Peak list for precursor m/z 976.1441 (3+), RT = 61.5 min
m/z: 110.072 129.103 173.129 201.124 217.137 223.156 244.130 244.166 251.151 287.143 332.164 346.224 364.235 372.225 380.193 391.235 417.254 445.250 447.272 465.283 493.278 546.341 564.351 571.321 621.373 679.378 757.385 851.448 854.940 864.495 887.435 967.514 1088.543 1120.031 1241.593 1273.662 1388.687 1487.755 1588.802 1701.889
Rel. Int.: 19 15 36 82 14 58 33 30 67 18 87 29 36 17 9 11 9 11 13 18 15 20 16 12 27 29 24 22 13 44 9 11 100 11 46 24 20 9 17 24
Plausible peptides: {"TVMIPGPQLKPEEEYEEAQGEAQKPQ": "90%"}
Molecular formula: C127H200N32O45S
Calculated monoisotopic mass: 2925.4066 Da
Precursor error: +1.3 ppm
Explained intensity: 37%
Bonds covered: 7 of 25
From protein: Large ribosomal subunit protein mL45 (MRPL45, Q9BRJ2)
Position in protein: 279-304
Stretches of unproven order: T1-V2, P5-Q19, G20-E21, A22-Q23, P25-Q26
Marked peaks:
* 244.13 = y2
* 372.23 = y3
* 571.32 = y5
* 757.39 = y7
* 1241.59 = y22^2
* 201.12 = b2
* 332.16 = b3
* 445.25 = b4
* 173.13 = a2
* 417.25 = a4
* 380.19 = internal-PGPQ
* 493.28 = internal-PGPQL
* 621.37 = internal-PGPQLK
Probable co-eluting peptide: HIITVDGKPPTWSEFPK, charge 2, m/z 976.52; its peaks: y2 244.17, b2 251.15, b3 364.24, y3 391.24, b4 465.28, b5 564.35, b6 679.38, b8 864.50, y9 1088.54, y11 1273.66, y12 1388.69, y13 1487.76, y14 1588.80, y15 1701.89

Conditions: In terms of species, the sample is from Homo sapiens. Recorded for this sample: material: bladder tissue; method: LC-MS/MS, Q Exactive HF. Acquired with HCD fragmentation.